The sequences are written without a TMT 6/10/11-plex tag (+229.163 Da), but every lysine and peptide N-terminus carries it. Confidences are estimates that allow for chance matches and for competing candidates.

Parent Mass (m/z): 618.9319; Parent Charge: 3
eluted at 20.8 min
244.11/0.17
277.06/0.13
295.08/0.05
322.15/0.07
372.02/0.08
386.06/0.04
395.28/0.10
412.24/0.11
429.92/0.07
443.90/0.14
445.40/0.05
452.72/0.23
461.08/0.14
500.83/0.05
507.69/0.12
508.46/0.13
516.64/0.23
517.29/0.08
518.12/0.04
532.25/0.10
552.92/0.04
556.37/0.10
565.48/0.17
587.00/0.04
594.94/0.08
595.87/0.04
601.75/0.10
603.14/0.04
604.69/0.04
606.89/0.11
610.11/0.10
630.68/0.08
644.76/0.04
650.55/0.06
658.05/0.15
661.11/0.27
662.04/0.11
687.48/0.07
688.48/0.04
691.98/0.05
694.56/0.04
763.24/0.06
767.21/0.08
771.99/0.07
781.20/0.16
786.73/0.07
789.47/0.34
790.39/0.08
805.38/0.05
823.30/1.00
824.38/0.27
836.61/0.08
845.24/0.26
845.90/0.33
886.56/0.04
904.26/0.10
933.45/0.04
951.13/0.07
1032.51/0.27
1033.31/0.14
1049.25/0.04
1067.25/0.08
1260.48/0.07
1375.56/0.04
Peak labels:
y2+ +EM(ox) 295.08
y7+ 823.30
b2+ +NT 445.40
b3+ +S 532.25
b4+ +E 661.11
b5+ +Q 789.47
b5++ 395.28
b6+ +D 904.26
b6++ 452.72
b7+ +Q 1032.51
b7++ 516.64
b8++ +P 565.48
b9+ +M 1260.48
b9++ 630.68
b12++ +GGW 781.20
b13++ +E 845.24
y2-H2O+ 277.06
b7-H2O++ 507.69
b8-H2O++ 556.37
b12-H2O++ 771.99
b13-H2O++ 836.61
b4+ iso1 662.04
b5+ iso1 790.39
y7+ iso1 824.38
Sequence: NTSEQDQPMGGWEM(ox)
Confidence: 99%
Also possible: none
Modified residues: oxidation on M14
Molecular formula: C73[13C]4H116N19[15N]O29S2
Calculated monoisotopic mass: 1853.7763 Da
Bonds covered: 10 of 13
Source protein: Lamin-B1 (LMNB1, P20700)
Residues: 458-471
Protein's organism: Homo sapiens
Specificity: one end was not made by the enzyme

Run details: Source organism: Homo sapiens. Sample details: material: nuclear lysate; extract: streptavidin enrichment of biotin-tagged chromatin proteins. The protease here was trypsin. Note that the data were acquired on LTQ Orbitrap with CID fragmentation. Fragment masses are of low resolution, good to about 0.5 m/z.